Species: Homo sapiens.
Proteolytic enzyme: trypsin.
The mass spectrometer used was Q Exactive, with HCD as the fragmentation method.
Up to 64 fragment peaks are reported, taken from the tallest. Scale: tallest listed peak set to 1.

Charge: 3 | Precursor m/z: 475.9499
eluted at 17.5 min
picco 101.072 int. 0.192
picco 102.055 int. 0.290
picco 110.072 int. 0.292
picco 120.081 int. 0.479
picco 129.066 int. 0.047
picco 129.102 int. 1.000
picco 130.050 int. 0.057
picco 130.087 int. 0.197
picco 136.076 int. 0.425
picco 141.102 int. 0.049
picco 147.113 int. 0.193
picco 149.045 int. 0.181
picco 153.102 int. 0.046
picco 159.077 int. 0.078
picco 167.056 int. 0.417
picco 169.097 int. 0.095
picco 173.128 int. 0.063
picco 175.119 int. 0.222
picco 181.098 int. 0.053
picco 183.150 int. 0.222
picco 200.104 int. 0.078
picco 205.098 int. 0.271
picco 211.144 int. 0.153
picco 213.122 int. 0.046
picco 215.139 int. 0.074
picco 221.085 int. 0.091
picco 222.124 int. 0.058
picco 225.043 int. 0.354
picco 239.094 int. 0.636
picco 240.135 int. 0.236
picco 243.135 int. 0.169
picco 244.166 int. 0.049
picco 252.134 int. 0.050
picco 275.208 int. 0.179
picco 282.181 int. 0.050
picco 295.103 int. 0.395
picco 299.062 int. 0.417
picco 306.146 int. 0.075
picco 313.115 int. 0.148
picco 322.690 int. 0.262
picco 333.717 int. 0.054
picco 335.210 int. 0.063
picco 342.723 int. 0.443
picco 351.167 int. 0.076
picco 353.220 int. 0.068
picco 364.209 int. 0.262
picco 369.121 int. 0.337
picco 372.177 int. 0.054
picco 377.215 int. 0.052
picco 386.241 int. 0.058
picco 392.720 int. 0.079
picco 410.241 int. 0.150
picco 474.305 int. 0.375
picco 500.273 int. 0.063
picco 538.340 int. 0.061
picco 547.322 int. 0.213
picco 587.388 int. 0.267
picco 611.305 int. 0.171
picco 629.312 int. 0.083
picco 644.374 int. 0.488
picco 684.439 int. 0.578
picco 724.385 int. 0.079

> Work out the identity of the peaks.
147.113 y1+ | 275.208 y2+ | 474.305 y4+ | 587.388 y5+ | 684.439 y6+ | 342.723 y6++ | 500.273 b4+ | 629.312 b5+ | 129.102 y1-H2O+ | 130.087 y1-NH3+ | 386.241 y3-NH3+ | 240.135 b2-H2O+ | 353.220 b3-H2O+ | 611.305 b5-H2O+ | 724.385 b6-H2O+ | 102.055 a1+ | 282.181 int(PLA) | 372.177 int(LEE) | 410.241 int(PLAQ) | 538.340 int(PLAQK) | 101.072 imm. Q

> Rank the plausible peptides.
1. EKLEELPLAQKK (prob. 99%)

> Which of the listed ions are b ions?
b4 and b5.